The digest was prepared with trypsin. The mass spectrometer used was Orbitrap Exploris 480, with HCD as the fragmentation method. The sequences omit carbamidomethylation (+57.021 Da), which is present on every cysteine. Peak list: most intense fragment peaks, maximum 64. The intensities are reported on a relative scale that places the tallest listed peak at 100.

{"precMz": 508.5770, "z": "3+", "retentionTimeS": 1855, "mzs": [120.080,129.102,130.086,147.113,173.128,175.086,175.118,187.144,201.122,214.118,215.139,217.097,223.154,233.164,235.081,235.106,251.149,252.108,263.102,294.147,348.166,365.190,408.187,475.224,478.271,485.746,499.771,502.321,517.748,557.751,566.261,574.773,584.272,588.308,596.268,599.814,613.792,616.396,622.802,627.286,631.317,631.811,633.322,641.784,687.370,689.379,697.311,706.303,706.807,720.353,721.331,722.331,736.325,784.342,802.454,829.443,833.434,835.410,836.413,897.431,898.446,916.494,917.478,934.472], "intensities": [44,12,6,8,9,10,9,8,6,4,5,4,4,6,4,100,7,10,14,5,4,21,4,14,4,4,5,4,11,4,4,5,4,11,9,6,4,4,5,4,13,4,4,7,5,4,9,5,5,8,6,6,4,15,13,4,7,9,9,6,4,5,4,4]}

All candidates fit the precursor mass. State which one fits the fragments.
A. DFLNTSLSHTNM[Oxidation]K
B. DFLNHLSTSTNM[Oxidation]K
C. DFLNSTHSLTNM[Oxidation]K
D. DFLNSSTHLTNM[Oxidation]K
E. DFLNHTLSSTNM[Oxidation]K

Candidate B. For the b and y ions, the match counts are 7 for A, 12 for B, 7 for C, 7 for D and 10 for E.

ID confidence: 0.99
Matched peaks: [(120.080, "imm F"), (129.102, "y1-H2O+"), (130.086, "y1-NH3+"), (147.113, "y1+"), (173.128, "internal-LS-CO"), (201.122, "internal-LS"), (223.154, "internal-HL-CO"), (235.106, "a2+"), (251.149, "internal-HL"), (252.108, "internal-NH"), (263.102, "b2+"), (294.147, "y2+"), (365.190, "internal-LNH"), (408.187, "y3+"), (485.746, "y9-CH4SO++"), (517.748, "y9++"), (566.261, "y10-NH3++"), (574.773, "y10++"), (596.268, "y5+"), (622.802, "y11-NH3++"), (627.286, "b5+"), (631.317, "y11++"), (633.322, "y6-CH4SO+"), (697.311, "y6+"), (720.353, "y7-CH4SO+"), (784.342, "y7+"), (833.434, "y8-CH4SO+"), (897.431, "y8+")]